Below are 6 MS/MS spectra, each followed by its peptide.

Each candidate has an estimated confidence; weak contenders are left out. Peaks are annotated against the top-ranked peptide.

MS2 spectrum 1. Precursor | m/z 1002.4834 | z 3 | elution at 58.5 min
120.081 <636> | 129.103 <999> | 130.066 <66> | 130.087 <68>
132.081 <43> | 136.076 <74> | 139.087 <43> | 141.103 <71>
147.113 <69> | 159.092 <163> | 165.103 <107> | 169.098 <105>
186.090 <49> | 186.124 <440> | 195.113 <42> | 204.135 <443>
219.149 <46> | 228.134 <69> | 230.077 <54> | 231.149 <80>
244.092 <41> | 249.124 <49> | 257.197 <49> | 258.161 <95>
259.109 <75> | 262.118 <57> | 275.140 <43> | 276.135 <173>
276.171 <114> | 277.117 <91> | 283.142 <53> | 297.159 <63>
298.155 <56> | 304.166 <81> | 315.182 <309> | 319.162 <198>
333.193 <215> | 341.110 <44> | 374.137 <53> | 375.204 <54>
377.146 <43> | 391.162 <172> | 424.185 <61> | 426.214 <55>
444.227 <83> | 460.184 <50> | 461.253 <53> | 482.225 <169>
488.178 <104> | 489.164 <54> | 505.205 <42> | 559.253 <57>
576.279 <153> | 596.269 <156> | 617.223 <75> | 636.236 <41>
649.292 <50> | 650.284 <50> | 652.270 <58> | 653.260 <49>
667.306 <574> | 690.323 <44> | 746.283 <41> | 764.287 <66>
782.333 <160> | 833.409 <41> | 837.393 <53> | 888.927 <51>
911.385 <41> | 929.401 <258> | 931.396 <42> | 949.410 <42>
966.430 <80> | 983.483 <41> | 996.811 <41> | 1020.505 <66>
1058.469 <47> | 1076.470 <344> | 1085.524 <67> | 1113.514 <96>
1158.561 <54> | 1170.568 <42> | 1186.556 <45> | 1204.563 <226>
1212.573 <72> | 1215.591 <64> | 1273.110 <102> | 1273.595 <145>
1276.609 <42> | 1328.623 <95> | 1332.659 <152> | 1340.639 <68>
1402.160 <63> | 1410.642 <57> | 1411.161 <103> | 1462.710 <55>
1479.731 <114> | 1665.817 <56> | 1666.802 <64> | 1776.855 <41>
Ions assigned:
mz,ion
147.11,y1
204.14,y2
319.16,y3
482.23,y4
596.27,y5
667.31,y6
782.33,y7
929.40,y8
1076.47,y9
1204.56,y10
1332.66,y11
1479.73,y12
1665.82,y13
833.41,y13++
1020.51,y16++
1158.56,y18++
1215.59,y19++
186.12,b2
333.19,b3
461.25,b4
576.28,b5
690.32,b6
837.39,b7
966.43,b8
1212.57,b10
1340.64,b11
129.10,y1-H2O
130.09,y1-NH3
649.29,y6-H2O
650.28,y6-NH3
911.39,y8-H2O
1058.47,y9-H2O
1186.56,y10-H2O
1462.71,y12-NH3
1776.86,y14-NH3
888.93,y14-NH3++
1328.62,y21-NH3++
1402.16,y22-NH3++
169.10,b2-NH3
315.18,b3-H2O
444.23,b4-NH3
559.25,b5-NH3
949.41,b8-NH3
996.81,parent-NH3+++
186.09,int AN
228.13,int VQ
230.08,int DN
244.09,int QD
249.12,int FE-CO
257.20,int KK
259.11,int FE-H2O
262.12,int NF
276.14,int FQ
276.17,int KF
277.12,int FE
375.20,int FVQ
377.15,int DNF
391.16,int FQD
424.19,int FEF
505.21,int FQDN
120.08,F immonium
136.08,Y immonium
159.09,W immonium
Best candidate: GKFQDNFEFVQWFKKFFDANYDGK
Match confidence: 0.99
Precursor neutral mass: 3004.428 Da

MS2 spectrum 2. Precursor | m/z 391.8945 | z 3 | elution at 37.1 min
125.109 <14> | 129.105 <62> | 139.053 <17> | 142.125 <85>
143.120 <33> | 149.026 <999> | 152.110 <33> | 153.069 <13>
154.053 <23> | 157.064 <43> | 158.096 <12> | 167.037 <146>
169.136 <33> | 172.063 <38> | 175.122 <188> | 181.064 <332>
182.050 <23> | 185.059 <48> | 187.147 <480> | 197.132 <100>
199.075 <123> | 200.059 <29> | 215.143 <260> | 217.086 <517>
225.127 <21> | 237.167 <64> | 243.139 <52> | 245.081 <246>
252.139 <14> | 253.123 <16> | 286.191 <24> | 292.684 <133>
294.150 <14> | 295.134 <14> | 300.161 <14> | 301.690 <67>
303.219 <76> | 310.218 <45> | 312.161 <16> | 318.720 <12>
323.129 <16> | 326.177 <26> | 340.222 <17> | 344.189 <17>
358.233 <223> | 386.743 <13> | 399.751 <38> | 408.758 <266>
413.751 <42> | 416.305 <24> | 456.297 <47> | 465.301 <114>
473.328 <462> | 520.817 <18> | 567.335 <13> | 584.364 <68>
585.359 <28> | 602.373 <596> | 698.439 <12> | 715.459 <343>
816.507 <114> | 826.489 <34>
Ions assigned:
mz,ion
175.12,y1
303.22,y2
473.33,y4
237.17,y4++
602.37,y5
301.69,y5++
715.46,y6
358.23,y6++
816.51,y7
408.76,y7++
465.30,y8++
158.10,y1-NH3
286.19,y2-NH3
456.30,y4-NH3
584.36,y5-H2O
292.68,y5-H2O++
698.44,y6-NH3
399.75,y7-H2O++
300.16,int EAV
326.18,int TLE-H2O
344.19,int TLE
Best candidate: [Carbamyl]-NSLTLEAVKR
Match confidence: 0.99
Precursor neutral mass: 1172.662 Da

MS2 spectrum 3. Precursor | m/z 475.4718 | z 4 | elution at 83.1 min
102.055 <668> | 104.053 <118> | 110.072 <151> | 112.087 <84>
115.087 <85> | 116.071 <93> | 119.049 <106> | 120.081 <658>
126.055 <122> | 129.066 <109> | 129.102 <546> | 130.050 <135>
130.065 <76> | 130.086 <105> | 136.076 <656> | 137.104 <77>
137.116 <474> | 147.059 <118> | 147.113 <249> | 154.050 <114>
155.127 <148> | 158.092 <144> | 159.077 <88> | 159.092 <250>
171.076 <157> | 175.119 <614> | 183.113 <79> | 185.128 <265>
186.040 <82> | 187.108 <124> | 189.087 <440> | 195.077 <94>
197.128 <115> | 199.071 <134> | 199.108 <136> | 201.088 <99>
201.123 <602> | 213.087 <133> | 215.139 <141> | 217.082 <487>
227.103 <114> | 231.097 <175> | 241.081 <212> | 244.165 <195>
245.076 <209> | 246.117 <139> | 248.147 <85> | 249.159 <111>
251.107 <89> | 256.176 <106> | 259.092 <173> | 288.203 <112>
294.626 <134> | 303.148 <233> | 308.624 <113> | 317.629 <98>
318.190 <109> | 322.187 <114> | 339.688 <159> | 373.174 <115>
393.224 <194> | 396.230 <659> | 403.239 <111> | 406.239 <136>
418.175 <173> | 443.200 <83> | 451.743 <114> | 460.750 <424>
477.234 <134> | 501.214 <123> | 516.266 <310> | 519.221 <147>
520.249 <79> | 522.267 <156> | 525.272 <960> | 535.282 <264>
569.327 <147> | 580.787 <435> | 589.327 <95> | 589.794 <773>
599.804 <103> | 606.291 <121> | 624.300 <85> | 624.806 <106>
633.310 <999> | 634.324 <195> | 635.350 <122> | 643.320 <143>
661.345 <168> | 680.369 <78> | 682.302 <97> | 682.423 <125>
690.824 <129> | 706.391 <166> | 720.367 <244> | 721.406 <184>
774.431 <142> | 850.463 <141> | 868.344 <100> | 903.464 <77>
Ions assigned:
mz,ion
175.12,y1
322.19,y2
393.22,y3
522.27,y4
339.69,y5++
396.23,y6++
460.75,y7++
525.27,y8++
589.79,y9++
633.31,y10++
690.82,y11++
303.15,b2
418.18,b3
519.22,b4
317.63,b5++
158.09,y1-NH3
661.35,y5-NH3
774.43,y6-NH3
903.46,y7-NH3
451.74,y7-H2O++
516.27,y8-H2O++
580.79,y9-H2O++
624.30,y10-H2O++
501.21,b4-H2O
251.11,b4-H2O++
308.62,b5-H2O++
147.06,a1
189.09,int DT-CO
199.07,int DT-H2O
201.09,int EA
217.08,int DT
231.10,int EE-CO
241.08,int EE-H2O
259.09,int EE
102.06,E immonium
104.05,M immonium
112.09,R-NH3 immonium
120.08,F immonium
624.81,y10-H2O++ isotope
Best candidate: [Carbamyl]-MKDTDSEEEIREAFR
Match confidence: 0.99
Precursor neutral mass: 1897.858 Da

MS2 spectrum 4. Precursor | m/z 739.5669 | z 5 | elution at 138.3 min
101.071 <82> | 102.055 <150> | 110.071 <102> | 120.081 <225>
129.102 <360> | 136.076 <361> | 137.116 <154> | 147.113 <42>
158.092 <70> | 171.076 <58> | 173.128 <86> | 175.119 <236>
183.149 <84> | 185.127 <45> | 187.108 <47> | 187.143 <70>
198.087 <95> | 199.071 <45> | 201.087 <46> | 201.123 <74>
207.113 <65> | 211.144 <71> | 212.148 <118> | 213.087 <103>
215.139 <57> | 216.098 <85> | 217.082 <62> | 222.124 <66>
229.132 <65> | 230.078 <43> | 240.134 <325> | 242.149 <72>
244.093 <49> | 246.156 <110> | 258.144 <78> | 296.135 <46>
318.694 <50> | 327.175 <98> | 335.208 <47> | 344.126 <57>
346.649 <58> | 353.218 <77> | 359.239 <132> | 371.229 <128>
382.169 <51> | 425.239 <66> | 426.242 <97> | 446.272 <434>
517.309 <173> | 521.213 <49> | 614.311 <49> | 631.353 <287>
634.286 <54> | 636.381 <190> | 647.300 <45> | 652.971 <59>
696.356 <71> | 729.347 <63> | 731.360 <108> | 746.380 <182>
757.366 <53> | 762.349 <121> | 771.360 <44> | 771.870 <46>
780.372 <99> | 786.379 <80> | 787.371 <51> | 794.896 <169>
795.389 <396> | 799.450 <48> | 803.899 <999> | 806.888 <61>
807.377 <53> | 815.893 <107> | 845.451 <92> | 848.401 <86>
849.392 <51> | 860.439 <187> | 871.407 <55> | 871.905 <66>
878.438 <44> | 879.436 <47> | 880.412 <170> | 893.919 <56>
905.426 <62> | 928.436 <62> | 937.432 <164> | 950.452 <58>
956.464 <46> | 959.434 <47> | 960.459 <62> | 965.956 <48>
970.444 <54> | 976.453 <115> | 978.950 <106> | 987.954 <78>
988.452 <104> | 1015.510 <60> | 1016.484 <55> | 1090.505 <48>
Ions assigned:
mz,ion
175.12,y1
246.16,y2
359.24,y3
446.27,y4
517.31,y5
631.35,y6
746.38,y7
845.45,y8
696.36,y12++
803.90,y14++
860.44,y15++
258.14,b2
371.23,b3
757.37,b6
780.37,b12++
815.89,b13++
880.41,b14++
937.43,b15++
987.95,b16++
950.45,b23+++
158.09,y1-NH3
229.13,y2-NH3
729.35,y7-NH3
614.31,y11-NH3++
731.36,y13-NH3++
794.90,y14-H2O++
795.39,y14-NH3++
240.13,b2-H2O
353.22,b3-H2O
771.36,b12-H2O++
806.89,b13-H2O++
807.38,b13-NH3++
871.41,b14-H2O++
871.91,b14-NH3++
928.44,b15-H2O++
978.95,b16-H2O++
102.06,a1
173.13,int SL-CO
185.13,int LA
187.14,int TL-CO
198.09,int NT-H2O
201.09,int EA
201.12,int SL
215.14,int TL
216.10,int NT
230.08,int DN
242.15,int LQ
244.09,int EN
101.07,Q immonium
120.08,F immonium
988.45,b16++ isotope
Best candidate: EKLQEEM[Oxidation]LQREEAENTLQSFRQDVDNASLAR
Match confidence: 0.99
Precursor neutral mass: 3692.798 Da

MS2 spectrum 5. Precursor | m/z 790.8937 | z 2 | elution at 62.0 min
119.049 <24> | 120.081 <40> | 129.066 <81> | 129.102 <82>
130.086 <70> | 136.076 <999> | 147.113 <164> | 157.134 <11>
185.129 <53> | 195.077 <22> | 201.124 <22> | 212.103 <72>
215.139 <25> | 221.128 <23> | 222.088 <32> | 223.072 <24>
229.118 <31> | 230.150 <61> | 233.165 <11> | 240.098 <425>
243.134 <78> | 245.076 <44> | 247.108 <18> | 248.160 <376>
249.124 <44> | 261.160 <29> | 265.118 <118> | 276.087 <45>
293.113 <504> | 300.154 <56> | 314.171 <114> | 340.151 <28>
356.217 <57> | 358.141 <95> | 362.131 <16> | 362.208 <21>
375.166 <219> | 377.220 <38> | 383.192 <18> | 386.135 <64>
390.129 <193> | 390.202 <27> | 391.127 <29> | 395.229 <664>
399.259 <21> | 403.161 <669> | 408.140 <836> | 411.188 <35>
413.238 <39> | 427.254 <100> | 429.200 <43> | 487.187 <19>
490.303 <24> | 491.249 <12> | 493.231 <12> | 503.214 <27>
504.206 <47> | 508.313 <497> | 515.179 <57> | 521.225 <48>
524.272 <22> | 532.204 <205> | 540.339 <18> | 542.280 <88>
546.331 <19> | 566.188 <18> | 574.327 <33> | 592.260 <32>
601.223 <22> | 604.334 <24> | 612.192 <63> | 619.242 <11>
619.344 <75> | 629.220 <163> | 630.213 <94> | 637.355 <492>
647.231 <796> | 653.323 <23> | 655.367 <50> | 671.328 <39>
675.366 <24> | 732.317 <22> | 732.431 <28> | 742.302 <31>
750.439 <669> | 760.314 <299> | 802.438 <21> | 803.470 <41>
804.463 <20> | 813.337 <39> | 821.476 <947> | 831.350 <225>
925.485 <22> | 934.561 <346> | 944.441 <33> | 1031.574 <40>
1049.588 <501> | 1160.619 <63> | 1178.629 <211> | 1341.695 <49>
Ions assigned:
mz,ion
147.11,y1
248.16,y2
395.23,y3
508.31,y4
637.36,y5
750.44,y6
821.48,y7
934.56,y8
1049.59,y9
1178.63,y10
1341.70,y11
240.10,b2
403.16,b3
532.20,b4
647.23,b5
760.31,b6
831.35,b7
944.44,b8
129.10,y1-H2O
130.09,y1-NH3
230.15,y2-H2O
377.22,y3-H2O
490.30,y4-H2O
619.34,y5-H2O
732.43,y6-H2O
803.47,y7-H2O
1031.57,y9-H2O
1160.62,y10-H2O
222.09,b2-H2O
223.07,b2-NH3
386.14,b3-NH3
515.18,b4-NH3
629.22,b5-H2O
742.30,b6-H2O
813.34,b7-H2O
212.10,a2
375.17,a3
504.21,a4
732.32,a6
157.13,int LA-CO
185.13,int LA
201.12,int DL-CO
215.14,int LE-CO
221.13,int FT-CO
229.12,int DL
233.17,int IF-CO
243.13,int LE
245.08,int ED
249.12,int FT
261.16,int IF
265.12,int YE-CO
293.11,int YE
300.15,int DLA
314.17,int ALE
356.22,int LEI
362.21,int IFT
390.13,int YED-H2O
390.20,int EIF
408.14,int YED
413.24,int DLAL
427.25,int LALE
429.20,int EDLA
491.25,int EIFT
521.23,int YEDL
120.08,F immonium
136.08,Y immonium
Best candidate: [Gln->pyro-Glu]-QQYEDLALEIFTK
Match confidence: 0.99
Precursor neutral mass: 1579.773 Da

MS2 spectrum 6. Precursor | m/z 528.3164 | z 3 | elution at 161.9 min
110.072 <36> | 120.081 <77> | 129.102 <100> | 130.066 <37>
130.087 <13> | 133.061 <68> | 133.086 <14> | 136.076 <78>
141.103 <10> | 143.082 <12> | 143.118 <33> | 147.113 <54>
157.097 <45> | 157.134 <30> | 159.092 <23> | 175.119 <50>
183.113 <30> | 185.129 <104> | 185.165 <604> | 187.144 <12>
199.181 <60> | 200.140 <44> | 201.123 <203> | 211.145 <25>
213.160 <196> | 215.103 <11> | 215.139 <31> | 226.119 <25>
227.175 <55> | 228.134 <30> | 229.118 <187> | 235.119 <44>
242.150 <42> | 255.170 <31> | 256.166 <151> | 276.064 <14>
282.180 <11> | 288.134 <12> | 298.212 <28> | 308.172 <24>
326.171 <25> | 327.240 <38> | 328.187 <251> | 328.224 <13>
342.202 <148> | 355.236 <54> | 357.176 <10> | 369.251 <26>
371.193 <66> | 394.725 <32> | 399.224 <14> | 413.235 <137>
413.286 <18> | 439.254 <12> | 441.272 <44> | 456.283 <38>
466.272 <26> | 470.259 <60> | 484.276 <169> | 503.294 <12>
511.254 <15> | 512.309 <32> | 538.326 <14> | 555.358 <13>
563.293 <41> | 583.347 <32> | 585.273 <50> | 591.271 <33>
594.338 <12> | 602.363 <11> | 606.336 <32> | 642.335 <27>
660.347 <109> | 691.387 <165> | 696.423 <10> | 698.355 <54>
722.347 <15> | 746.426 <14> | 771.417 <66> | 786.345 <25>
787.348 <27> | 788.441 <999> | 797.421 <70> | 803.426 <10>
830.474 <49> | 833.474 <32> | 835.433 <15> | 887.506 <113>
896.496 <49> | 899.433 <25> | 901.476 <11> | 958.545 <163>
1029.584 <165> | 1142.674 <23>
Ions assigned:
mz,ion
147.11,y1
466.27,y3
594.34,y4
691.39,y5
788.44,y6
394.73,y6++
887.51,y7
958.55,y8
1029.58,y9
1142.67,y10
213.16,b2
328.19,b3
441.27,b4
696.42,b7
129.10,y1-H2O
130.09,y1-NH3
771.42,y6-NH3
185.17,a2
143.08,int AA
157.13,int IA-CO
185.13,int IA
199.18,int II-CO
201.12,int DI-CO
215.10,int VD
226.12,int PQ
227.18,int II
229.12,int DI
242.15,int AAV
256.17,int IAA
298.21,int IIA
342.20,int DII
355.24,int IAAV
369.25,int IIAA
642.34,int PPQYR
136.08,Y immonium
Best candidate: LVDIIAAVPPQYRK
Match confidence: 0.99
Precursor neutral mass: 1581.927 Da

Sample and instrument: The sample is from Homo sapiens. Protein digestion was performed with trypsin. The experiment used HCD for fragmentation.